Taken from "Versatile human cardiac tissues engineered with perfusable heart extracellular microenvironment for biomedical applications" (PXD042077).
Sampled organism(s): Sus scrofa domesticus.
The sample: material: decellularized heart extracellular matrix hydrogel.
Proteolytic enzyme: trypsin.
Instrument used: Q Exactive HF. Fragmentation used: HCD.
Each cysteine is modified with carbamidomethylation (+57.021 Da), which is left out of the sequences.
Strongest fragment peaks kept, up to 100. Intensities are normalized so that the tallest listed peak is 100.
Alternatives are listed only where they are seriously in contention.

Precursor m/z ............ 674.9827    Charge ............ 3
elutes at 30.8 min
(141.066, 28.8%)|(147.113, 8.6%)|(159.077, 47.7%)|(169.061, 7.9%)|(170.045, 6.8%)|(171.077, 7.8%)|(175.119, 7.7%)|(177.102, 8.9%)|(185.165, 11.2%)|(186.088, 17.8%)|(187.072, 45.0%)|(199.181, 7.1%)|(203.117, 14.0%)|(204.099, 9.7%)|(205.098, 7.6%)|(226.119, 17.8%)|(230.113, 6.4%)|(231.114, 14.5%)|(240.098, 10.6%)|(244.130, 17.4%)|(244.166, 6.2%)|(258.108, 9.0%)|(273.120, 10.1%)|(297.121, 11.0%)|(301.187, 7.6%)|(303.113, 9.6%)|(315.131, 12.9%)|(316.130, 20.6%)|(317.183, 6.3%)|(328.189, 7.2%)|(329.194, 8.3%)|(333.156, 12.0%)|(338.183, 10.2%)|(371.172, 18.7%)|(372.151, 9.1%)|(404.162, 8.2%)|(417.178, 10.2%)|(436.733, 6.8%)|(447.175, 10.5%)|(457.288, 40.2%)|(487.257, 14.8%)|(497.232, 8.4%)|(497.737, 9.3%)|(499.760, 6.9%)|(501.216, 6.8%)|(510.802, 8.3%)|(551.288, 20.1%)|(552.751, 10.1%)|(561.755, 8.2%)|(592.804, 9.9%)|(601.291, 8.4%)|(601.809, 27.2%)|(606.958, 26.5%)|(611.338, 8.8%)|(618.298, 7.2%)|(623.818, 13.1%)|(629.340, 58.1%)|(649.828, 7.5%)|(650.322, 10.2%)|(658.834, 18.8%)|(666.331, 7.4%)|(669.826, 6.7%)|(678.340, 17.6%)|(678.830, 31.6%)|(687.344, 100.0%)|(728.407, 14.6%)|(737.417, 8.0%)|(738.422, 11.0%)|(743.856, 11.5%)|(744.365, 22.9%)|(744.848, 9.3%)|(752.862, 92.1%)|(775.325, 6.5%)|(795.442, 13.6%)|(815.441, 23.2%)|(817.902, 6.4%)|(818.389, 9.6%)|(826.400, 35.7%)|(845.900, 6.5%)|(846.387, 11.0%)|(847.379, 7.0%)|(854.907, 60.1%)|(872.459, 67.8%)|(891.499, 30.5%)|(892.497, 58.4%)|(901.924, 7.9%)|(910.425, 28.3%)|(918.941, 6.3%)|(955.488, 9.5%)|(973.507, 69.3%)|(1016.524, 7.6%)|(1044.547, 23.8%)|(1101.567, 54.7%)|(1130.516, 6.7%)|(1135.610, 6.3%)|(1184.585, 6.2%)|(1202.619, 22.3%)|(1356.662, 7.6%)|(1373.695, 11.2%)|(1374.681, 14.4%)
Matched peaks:
y15^2+: 687.344
y16^2+: 752.862
y10: 973.507
y9: 872.459
y18^2+: 854.907
y6: 629.340
y12: 1101.567
a2: 159.077
b2: 187.072
y4: 457.288
y17^2+: 826.400
y15-17^2+: 678.830
y19-17^2+: 910.425
y13^2+: 601.809
y11: 1044.547
y8: 815.441
y13: 1202.619
y12^2+: 551.288
y14^2+: 658.834
int GSV-18: 226.119
int QG: 186.088
y15-18^2+: 678.340
int GSV: 244.130
y10^2+: 487.257
y7: 728.407
b3: 315.131
int QGF: 333.156
y16-18^2+: 743.856
y15: 1373.695
b3-18: 297.121
y18-17^2+: 846.387
int EQ-18: 240.098
y14-17^2+: 650.322
int GNT: 273.120
y13-18^2+: 592.804
int MGN: 303.113
y10-18: 955.488
b4: 372.151
int EQ: 258.108
int GF-28: 177.102
y1: 147.113
int MGNT: 404.162
b2-18: 169.061
int GF: 205.098
y15-17: 1356.662
y3: 301.187
y14-18^2+: 649.828
y9^2+: 436.733
b5-18: 501.216
y18-18^2+: 845.900
int TGA: 230.113
y19^2+: 918.941
y2: 244.166
Peptide call: GEQGFMGNTGATGSVGDRGPK - 99%
Formula: C82H131N27O31S; Calculated mass: 2021.9225 Da; Mass error: +1.9 ppm; Cleavages seen: 18 of 20; Precursor neutral mass: 2021.926 Da; Order not shown by the fragments: G1-E2, G16-D17